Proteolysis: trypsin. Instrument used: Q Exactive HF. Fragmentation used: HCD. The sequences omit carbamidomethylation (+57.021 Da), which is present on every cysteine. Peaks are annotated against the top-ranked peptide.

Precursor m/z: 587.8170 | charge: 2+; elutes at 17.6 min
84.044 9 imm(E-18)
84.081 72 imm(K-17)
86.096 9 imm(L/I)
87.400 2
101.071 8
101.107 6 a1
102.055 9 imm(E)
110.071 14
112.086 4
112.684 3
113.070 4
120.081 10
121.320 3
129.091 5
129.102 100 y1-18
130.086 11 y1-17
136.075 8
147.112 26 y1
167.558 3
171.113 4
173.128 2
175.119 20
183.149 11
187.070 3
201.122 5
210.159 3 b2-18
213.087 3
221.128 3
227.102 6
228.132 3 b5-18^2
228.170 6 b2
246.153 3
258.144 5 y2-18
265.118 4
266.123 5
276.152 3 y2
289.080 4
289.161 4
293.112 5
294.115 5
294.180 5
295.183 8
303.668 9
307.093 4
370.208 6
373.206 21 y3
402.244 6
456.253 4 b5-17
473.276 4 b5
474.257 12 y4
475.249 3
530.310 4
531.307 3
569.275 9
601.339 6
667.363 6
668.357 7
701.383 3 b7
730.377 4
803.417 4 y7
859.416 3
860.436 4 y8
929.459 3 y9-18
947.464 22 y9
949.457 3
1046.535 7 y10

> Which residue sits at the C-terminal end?
K, lysine.

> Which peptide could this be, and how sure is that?
KVSGTLDTPEK [0.99]

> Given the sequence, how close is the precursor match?
The error is -4.0 ppm relative to the theoretical m/z of 587.8193.

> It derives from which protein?
MKI67 FHA domain-interacting nucleolar phosphoprotein (NIFK, Q9BYG3, Homo sapiens), residues 216 to 226.

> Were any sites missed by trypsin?
The number of missed sites is 1: after K1.